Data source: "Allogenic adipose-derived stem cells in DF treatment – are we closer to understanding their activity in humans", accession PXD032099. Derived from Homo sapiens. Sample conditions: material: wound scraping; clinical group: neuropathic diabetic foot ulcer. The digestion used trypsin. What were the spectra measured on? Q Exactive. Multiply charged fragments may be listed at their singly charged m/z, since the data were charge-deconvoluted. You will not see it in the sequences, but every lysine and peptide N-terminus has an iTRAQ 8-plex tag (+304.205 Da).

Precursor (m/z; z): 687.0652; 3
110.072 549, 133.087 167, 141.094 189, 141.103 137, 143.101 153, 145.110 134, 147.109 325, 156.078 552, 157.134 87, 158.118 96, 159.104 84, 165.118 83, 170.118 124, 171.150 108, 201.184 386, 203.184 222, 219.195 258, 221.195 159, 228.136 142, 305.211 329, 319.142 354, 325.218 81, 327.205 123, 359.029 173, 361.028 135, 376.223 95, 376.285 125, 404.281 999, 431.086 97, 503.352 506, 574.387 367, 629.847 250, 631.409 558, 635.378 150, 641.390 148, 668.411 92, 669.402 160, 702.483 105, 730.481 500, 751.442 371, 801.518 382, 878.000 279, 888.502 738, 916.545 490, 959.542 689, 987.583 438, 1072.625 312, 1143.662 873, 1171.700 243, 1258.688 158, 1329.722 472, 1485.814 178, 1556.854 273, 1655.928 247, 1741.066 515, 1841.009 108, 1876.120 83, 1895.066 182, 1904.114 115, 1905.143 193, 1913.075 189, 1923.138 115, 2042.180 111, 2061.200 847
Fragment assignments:
- y1, 156.078
- y2, 319.142
- y3, 751.442
- y3(2+), 376.223
- y4, 888.502
- y5, 959.542
- y6, 1072.625
- y7, 1143.662
- y8, 1258.688
- y8(2+), 629.847
- y9, 1329.722
- y11, 1485.814
- y12, 1556.854
- y13, 1655.928
- b1, 404.281
- b2, 503.352
- b3, 574.387
- b4, 631.409
- b5, 730.481
- b6, 801.518
- b7, 916.545
- b8, 987.583
- b10, 1171.700
- b12, 1741.066
- b13, 1904.114
- a1, 376.285
- a5, 702.483
- int(VAG), 228.136
- int(VAGV), 327.205
- imm(H), 110.072
- whole tag, 305.211
Plausible peptides:
* VVAGVAN[Deamidated]ALAHKYH | 0.99
Modifications: deamidation on N7
Formula: C80[13C]14H151N25[15N]2O24
Error: -4.8 ppm
Intensity explained: 67%
Cleavages seen: 13 of 13
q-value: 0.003
Order taken from the database: none